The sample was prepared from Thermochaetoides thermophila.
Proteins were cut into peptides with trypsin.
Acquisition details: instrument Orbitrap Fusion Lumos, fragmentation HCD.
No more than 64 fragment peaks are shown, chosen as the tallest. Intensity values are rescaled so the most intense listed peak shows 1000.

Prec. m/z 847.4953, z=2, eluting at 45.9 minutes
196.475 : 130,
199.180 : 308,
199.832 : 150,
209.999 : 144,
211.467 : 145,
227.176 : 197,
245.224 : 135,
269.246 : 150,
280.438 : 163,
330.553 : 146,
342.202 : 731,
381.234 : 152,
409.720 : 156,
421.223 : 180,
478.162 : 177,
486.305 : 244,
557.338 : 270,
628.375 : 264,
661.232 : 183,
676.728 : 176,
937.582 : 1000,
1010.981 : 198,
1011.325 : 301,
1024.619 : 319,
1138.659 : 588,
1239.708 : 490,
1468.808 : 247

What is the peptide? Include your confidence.
IIDITNSPLVAAPTLR [0.99]

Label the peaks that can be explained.
- a2, 199.180
- b2, 227.176
- b3, 342.202
- y4, 486.305
- y5, 557.338
- y6, 628.375
- y9, 937.582
- y10, 1024.619
- y11, 1138.659
- y12, 1239.708

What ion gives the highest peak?
Assignment for m/z 937.582: y9, i.e. the last 9 residues (PLVAAPTLR), charge 1+.

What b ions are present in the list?
b2 and b3.

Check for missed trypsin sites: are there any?
None present.

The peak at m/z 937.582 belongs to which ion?
m/z 937.582 is due to y9, that is, the last 9 residues (PLVAAPTLR), charge 1+.